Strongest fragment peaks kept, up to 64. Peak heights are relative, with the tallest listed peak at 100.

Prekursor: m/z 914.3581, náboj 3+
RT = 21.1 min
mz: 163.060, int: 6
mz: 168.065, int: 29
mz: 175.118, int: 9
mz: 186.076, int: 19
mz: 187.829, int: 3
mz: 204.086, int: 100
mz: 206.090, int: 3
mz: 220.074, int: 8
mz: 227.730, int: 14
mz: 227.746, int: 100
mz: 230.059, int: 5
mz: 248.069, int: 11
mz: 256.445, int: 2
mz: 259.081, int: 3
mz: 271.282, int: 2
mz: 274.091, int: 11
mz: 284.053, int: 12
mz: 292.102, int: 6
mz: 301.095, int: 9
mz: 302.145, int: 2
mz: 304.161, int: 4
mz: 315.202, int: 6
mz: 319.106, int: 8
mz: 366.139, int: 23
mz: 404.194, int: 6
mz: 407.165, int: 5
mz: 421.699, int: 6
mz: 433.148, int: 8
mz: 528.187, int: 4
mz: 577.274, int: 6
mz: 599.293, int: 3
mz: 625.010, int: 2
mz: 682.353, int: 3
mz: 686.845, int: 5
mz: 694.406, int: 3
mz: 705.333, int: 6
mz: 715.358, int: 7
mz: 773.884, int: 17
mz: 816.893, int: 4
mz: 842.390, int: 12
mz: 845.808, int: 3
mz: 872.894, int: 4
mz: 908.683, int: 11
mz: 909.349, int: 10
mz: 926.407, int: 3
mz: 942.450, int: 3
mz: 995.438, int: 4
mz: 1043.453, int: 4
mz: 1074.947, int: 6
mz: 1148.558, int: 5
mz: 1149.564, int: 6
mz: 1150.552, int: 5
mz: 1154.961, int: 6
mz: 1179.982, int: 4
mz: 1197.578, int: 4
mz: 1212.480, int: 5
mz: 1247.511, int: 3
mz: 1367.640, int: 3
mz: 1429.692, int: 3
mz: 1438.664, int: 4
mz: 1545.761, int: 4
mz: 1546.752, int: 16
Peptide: C[Carbamidomethyl]SANC[Carbamidomethyl]C[Carbamidomethyl]EDNQASM[Oxidation]QQVHQC[Carbamidomethyl]IER
Confidence: very strong, 99%
Mass error: +0.3 ppm
Share of listed intensity explained: 21%
Bonds covered: 11 of 21
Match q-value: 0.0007
Observed mass: 2740.052 Da
Order not fixed by the main ion series: C1-S2, C6-D8, N9-M13, Q14-V16, C19-I20
Explained peaks:
175.12,y1
220.07,a2
230.06,b2-18
248.07,b2
301.10,b3-18
304.16,y2
319.11,b3
421.70,y6^2+
433.15,b4
577.27,y4
599.29,y9^2+
705.33,y5
842.39,y6
872.89,y14^2+
908.68,parent-17^3+
1074.95,y17^2+
1154.96,y18^2+
1197.58,y9
1367.64,y11-64

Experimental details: The proteins were cleaved with trypsin. Fragmented using HCD.